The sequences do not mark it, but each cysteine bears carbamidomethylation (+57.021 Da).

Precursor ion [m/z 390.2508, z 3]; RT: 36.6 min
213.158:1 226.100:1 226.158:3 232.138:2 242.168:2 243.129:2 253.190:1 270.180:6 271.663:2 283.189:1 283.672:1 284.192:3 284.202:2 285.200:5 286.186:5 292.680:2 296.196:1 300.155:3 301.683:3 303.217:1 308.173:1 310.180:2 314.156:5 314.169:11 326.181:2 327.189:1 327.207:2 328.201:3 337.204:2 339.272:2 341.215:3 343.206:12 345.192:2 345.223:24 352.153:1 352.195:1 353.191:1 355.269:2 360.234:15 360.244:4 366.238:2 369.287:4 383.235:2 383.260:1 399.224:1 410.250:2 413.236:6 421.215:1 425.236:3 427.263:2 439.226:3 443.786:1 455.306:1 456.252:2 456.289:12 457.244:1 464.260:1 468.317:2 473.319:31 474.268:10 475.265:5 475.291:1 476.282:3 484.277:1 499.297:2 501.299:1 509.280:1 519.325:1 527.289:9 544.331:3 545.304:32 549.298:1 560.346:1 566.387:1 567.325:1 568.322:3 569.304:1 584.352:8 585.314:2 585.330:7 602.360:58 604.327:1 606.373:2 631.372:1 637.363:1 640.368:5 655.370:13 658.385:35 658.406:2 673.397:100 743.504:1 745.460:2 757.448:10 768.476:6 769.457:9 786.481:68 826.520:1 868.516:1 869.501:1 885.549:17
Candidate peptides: {"LGLVLAEIGRK": 0.99}
Molecular formula: C53H97N15O14
Monoisotopic mass: 1167.7339 Da
Matched intensity: 60%
Bond coverage: 7 of 10
Organism: Caulobacter vibrioides
Observed mass: 1167.731 Da
Stretches of unproven order: L1-L3, R10-K11
Peak annotations: 303.217 y2+, 360.234 y3+, 473.319 y4+, 602.360 y5+, 301.683 y5++, 673.397 y6+, 337.204 y6++, 786.481 y7+, 885.549 y8+, 285.200 y2-H2O+, 286.186 y2-NH3+, 343.206 y3-NH3+, 455.306 y4-H2O+, 456.289 y4-NH3+, 584.352 y5-H2O+, 585.330 y5-NH3+, 292.680 y5-H2O++, 328.201 y6-H2O++, 768.476 y7-H2O+, 769.457 y7-NH3+, 868.516 y8-NH3+, 519.325 y10-H2O++, 213.158 int. LV, 270.180 int. GLV, 300.155 int. EIG, 314.169 int. LAE, 413.236 int. VLAE, 456.252 int. EIGR

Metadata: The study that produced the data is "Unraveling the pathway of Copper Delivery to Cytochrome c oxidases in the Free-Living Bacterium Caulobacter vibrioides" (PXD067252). The specimen is from Caulobacter vibrioides NA1000. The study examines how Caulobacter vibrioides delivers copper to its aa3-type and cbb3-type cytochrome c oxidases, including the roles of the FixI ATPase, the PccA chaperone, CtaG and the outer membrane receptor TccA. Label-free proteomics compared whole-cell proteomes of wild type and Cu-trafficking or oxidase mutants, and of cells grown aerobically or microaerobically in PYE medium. Sample details: strain: NA1000; material: whole cells. The protease here was trypsin. The spectra were recorded on timsTOF Pro.